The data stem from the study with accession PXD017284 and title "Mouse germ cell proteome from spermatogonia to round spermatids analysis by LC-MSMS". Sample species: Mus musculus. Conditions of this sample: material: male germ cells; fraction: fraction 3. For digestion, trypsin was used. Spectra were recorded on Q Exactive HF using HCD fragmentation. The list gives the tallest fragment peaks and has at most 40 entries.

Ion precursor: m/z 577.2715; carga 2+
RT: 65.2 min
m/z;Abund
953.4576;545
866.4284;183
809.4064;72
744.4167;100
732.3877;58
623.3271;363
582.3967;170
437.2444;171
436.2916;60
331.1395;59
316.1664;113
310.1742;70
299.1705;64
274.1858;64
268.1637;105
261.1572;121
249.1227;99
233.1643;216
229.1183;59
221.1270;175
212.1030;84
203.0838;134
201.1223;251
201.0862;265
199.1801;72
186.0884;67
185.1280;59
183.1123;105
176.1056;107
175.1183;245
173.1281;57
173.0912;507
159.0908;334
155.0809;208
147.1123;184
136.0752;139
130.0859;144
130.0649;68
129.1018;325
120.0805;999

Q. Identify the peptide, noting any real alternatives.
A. AESGWWYVR [99%]

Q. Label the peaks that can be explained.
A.
- y1, 175.12
- y2, 274.19
- y3, 437.24
- y4, 623.33
- y5, 809.41
- y6, 866.43
- y7, 953.46
- b2, 201.09
- a2, 173.09
- int(SGW), 331.14
- Imm-Y, 136.08
- Imm-W, 159.09